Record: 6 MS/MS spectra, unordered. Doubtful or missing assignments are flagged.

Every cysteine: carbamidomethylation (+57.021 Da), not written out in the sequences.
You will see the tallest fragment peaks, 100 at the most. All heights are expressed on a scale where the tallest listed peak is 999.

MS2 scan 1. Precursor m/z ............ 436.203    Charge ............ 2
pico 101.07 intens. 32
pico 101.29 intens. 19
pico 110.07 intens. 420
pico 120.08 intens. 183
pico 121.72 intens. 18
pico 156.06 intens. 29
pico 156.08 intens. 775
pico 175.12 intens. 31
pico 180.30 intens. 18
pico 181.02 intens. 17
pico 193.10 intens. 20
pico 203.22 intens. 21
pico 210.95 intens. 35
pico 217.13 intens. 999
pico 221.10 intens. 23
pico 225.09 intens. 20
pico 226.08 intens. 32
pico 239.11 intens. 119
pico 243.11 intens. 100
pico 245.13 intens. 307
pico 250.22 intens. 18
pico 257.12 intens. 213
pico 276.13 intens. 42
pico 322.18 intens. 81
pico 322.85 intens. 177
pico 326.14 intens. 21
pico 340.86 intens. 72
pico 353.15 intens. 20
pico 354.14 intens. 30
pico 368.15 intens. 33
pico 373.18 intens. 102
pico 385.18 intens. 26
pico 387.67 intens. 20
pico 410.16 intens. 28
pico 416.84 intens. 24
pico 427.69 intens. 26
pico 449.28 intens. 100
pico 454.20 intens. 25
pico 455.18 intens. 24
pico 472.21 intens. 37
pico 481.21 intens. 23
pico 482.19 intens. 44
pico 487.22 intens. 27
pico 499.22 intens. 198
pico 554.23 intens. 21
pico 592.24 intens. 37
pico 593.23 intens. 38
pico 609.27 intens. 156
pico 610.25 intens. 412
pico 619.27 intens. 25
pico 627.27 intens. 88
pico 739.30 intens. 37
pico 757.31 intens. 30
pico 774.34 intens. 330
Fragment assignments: 156.08 = y1 +H, 257.12 = y2 +T, 385.18 = y3 +Q, 499.22 = y4 +N, 627.27 = y5 +Q, 774.34 = y6 +F, 387.67 = y6^2, 245.13 = b2 +PF, 373.18 = b3 +Q, 487.22 = b4 +N, 239.11 = y2-18, 368.15 = y3-17, 481.21 = y4-18, 482.19 = y4-17, 609.27 = y5-18, 610.25 = y5-17, 757.31 = y6-17, 217.13 = a2, 427.69 = prec-17^2, 243.11 = internal-QN, 276.13 = internal-FQ, 101.07 = immonium Q, 110.07 = immonium H, 120.08 = immonium F
Peptide: PFQNQTH, 99%

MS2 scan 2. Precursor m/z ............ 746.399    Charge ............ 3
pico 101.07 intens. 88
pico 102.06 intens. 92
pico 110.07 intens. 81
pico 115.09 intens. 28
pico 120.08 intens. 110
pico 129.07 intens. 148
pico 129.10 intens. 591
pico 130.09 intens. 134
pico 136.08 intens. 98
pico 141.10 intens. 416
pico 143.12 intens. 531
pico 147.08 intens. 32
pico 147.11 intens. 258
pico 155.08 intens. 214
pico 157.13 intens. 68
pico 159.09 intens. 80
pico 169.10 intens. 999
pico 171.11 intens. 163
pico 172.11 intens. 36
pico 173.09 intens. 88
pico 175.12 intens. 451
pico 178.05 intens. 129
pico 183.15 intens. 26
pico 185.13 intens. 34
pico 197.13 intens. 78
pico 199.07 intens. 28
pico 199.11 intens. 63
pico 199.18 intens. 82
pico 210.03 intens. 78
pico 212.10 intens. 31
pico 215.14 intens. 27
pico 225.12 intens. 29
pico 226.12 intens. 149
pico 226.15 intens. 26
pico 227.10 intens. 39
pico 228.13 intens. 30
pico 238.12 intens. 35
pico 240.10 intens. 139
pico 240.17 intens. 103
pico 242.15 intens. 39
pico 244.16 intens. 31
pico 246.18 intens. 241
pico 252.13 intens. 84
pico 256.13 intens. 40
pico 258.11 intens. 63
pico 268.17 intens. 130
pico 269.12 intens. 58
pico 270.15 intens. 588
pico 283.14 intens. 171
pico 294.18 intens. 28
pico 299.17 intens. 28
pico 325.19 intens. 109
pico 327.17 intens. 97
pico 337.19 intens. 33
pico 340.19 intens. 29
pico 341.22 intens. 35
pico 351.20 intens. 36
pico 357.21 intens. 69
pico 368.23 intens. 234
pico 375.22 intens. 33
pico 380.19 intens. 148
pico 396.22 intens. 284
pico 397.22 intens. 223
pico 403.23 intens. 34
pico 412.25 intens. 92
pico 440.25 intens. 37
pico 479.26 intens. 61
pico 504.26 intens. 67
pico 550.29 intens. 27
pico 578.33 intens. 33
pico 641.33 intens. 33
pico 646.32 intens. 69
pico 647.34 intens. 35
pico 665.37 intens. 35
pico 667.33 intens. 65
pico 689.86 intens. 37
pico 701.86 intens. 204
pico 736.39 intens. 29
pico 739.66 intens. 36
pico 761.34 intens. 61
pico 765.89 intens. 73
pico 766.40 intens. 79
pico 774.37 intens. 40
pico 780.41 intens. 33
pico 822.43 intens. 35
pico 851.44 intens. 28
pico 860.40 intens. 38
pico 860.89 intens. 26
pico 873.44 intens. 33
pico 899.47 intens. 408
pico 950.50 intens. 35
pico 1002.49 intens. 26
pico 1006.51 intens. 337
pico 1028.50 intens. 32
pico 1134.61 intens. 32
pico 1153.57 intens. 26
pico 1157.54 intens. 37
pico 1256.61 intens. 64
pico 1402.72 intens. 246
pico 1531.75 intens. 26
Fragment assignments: 147.11 = y1 +K, 246.18 = y2 +V, 375.22 = y3 +E, 504.26 = y4 +E, 667.33 = y5 +Y, 780.41 = y6 +L, 1006.51 = y8 +PE, 1134.61 = y9 +K, 1402.72 = y12 +PGN, 701.86 = y12^2, 765.89 = y14^2 +GA, 822.43 = y15^2 +I, 899.47 = y17^2 +PG, 171.11 = b2 +GI, 268.17 = b3 +P, 440.25 = b5 +AT, 129.10 = y1-18, 130.09 = y1-17, 357.21 = y3-18, 143.12 = a2, 240.17 = a3, 412.25 = a5, 226.12 = internal-GAP, 228.13 = internal-GIG, 238.12 = internal-TPG-18, 242.15 = internal-IGA, 252.13 = internal-PAT-18, 256.13 = internal-TPG, 269.12 = internal-PGN, 270.15 = internal-PAT, 283.14 = internal-GAPG, 299.17 = internal-GIGA, 325.19 = internal-PGIG, 327.17 = internal-ATPG, 340.19 = internal-PEL, 396.22 = internal-PGIGA, 397.22 = internal-PGNK, 761.34 = internal-PELYEE, 102.06 = immonium E, 136.08 = immonium Y, 766.40 = y14^2 iso1
Peptide: GIPATPGIGAPGNKPELYEEVK, 99%

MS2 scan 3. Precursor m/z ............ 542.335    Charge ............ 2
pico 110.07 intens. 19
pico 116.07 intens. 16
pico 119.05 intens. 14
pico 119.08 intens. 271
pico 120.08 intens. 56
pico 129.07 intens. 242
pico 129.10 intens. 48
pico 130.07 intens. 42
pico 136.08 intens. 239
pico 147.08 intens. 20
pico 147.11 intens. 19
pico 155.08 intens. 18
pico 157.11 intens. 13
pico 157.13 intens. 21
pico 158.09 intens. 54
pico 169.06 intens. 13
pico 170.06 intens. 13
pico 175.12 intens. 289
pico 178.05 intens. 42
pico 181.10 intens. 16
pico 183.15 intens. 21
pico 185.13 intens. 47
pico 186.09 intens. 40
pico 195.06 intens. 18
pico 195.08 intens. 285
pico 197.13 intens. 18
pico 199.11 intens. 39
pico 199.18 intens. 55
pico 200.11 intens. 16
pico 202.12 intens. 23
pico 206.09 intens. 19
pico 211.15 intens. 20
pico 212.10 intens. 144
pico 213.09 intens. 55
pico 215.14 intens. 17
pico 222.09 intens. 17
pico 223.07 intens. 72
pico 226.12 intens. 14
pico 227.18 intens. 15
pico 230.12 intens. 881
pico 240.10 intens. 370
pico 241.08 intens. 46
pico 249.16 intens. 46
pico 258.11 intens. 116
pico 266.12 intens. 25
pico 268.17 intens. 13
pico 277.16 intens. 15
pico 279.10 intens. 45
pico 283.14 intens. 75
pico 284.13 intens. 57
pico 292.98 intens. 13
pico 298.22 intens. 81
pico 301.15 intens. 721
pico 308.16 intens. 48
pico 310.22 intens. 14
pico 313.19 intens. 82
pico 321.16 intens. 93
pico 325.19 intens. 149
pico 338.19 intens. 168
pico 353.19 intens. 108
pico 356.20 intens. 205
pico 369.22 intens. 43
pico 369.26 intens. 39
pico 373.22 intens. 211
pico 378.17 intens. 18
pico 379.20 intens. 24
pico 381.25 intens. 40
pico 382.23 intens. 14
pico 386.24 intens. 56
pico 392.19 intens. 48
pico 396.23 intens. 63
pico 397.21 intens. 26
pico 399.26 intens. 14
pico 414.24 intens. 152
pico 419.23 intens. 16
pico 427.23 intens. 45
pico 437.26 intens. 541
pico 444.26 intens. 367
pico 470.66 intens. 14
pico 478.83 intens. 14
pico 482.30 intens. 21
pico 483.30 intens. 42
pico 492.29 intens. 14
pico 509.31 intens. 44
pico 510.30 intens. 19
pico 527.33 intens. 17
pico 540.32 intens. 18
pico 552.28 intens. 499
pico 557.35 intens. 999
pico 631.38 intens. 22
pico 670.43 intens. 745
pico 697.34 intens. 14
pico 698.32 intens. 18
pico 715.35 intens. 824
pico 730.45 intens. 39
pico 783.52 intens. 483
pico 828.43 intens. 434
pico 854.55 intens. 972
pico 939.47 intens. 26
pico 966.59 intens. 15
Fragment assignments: 175.12 = y1 +R, 157.11 = y1-18, 158.09 = y1-17, 966.59 = y8-17
Peptide: (carb)-GEALLIIRR, 35%

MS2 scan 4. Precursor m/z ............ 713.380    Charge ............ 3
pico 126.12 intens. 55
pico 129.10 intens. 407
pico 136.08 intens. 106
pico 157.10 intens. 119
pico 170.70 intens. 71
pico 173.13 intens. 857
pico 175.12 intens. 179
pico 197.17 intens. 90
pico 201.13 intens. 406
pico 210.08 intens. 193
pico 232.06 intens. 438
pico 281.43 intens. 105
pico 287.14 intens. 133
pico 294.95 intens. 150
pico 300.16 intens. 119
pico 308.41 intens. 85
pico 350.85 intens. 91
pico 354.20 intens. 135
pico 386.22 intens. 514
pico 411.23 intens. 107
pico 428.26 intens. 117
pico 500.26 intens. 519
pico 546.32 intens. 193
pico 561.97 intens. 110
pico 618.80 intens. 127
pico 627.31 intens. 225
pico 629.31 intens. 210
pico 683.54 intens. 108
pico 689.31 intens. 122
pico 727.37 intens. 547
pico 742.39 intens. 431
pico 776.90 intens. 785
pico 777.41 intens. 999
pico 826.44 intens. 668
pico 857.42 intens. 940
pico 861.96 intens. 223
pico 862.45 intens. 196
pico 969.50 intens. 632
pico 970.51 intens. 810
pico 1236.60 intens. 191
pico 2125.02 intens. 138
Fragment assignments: 175.12 = y1 +R, 386.22 = y3 +PN, 500.26 = y4 +N, 629.31 = y5 +E, 742.39 = y6 +I, 857.42 = y7 +D, 970.51 = y8 +I, 300.16 = internal-EGL
Peptide: (carb)-QQ(deam)KRKGVEGLIDIENPNR, 45% / (carb)-QQKRKGVEGLIDIENPNR picked at isotope +1, 35% / (carb)-Q(deam)QKRKGVEGLIDIENPNR, 10%

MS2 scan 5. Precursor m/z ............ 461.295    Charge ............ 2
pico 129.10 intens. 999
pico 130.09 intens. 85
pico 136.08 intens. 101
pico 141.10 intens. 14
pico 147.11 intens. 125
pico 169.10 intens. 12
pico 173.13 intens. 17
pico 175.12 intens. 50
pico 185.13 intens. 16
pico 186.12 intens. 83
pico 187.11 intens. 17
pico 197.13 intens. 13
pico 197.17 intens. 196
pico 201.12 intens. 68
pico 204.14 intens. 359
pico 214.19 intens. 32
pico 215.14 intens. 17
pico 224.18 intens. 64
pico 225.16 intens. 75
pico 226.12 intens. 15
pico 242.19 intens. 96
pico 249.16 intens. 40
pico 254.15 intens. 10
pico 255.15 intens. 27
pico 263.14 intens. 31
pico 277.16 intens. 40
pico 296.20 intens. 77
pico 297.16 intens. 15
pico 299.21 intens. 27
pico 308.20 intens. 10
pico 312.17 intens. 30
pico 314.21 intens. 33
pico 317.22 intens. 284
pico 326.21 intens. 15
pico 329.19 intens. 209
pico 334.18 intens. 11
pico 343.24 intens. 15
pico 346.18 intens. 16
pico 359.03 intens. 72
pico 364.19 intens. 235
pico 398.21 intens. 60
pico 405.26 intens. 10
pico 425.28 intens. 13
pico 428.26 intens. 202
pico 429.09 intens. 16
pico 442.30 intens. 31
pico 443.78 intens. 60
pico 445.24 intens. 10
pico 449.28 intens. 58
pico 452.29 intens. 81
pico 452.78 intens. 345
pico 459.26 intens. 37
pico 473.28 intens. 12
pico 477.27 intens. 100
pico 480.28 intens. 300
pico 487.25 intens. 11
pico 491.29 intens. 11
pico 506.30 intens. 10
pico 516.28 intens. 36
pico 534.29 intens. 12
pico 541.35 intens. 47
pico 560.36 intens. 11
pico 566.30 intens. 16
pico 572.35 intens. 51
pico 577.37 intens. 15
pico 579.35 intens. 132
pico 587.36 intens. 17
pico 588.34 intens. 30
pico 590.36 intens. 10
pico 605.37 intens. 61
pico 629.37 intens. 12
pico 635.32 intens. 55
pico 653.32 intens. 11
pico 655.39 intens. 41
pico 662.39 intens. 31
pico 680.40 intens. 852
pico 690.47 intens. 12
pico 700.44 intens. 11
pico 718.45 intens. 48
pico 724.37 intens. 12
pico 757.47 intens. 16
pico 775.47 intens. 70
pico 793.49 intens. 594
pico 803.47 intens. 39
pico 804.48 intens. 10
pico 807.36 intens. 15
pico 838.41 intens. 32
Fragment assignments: 147.11 = y1 +K, 204.14 = y2 +G, 317.22 = y3 +L, 480.28 = y4 +Y, 579.35 = y5 +V, 680.40 = y6 +T, 793.49 = y7 +L, 242.19 = b2 +KL, 343.24 = b3 +T, 442.30 = b4 +V, 605.37 = b5 +Y, 718.45 = b6 +L, 775.47 = b7 +G, 129.10 = y1-18, 130.09 = y1-17, 186.12 = y2-18, 187.11 = y2-17, 299.21 = y3-18, 662.39 = y6-18, 224.18 = b2-18, 225.16 = b2-17, 326.21 = b3-17, 425.28 = b4-17, 587.36 = b5-18, 588.34 = b5-17, 700.44 = b6-18, 757.47 = b7-18, 214.19 = a2, 577.37 = a5, 452.29 = prec-18^2, 452.78 = prec-17^2, 173.13 = internal-TV-28, 197.13 = internal-LT-18, 201.12 = internal-TV, 215.14 = internal-LT, 249.16 = internal-YL-28, 263.14 = internal-VY, 277.16 = internal-YL, 296.20 = internal-LTV-18, 314.21 = internal-LTV, 334.18 = internal-YLG, 346.18 = internal-TVY-18, 364.19 = internal-TVY, 477.27 = internal-LTVY, 136.08 = immonium Y
Peptide: KLTVYLGK, 99%

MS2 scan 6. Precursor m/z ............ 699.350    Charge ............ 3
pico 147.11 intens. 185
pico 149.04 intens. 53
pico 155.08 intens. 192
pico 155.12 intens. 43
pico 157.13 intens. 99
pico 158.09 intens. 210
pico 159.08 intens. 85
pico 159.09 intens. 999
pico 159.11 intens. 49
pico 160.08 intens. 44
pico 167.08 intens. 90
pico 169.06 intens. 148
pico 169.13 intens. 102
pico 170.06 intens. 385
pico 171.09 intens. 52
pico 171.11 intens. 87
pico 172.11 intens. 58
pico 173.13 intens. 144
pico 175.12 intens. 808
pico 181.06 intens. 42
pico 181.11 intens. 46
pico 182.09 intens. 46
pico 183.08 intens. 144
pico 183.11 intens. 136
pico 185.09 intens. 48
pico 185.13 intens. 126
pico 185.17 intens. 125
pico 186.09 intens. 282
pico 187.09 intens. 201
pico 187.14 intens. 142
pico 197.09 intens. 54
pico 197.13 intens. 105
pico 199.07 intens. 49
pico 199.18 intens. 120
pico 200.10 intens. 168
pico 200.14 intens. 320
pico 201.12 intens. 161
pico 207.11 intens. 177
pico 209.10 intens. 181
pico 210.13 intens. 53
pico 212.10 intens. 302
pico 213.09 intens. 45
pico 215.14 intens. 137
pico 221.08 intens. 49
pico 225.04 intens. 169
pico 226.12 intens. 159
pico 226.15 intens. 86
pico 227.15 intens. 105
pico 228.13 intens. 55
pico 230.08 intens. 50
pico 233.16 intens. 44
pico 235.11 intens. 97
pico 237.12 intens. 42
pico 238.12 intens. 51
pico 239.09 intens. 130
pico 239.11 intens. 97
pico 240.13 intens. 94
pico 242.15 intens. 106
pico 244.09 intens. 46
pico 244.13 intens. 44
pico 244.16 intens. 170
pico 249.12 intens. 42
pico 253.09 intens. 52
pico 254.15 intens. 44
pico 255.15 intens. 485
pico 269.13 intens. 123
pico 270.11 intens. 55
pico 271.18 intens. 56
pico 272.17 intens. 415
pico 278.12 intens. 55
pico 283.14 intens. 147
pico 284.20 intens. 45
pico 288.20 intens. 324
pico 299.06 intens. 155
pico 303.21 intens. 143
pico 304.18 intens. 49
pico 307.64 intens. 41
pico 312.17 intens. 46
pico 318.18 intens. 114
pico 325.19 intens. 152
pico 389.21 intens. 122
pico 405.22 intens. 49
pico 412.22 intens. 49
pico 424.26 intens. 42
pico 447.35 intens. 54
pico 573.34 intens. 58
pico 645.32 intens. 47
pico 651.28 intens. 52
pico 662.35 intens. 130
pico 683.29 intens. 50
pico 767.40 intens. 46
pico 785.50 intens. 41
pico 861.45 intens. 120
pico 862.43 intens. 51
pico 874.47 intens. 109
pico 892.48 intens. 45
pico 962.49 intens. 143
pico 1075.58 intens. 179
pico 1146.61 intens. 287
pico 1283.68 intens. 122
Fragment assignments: 175.12 = y1 +R, 288.20 = y2 +L, 662.35 = y6, 861.45 = y8 +AQ, 962.49 = y9 +T, 1075.58 = y10 +L, 1146.61 = y11 +A, 1283.68 = y12 +H, 158.09 = y1-17, 271.18 = y2-17, 244.13 = y4-17^2, 645.32 = y6-17, 683.29 = b6-17, 272.17 = a2, 159.09 = immonium W
Peptide: WLGNDNIHALTAQGTSELR, 90%

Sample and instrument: The sample analysed here came from Homo sapiens. Peptide fragmentation: HCD.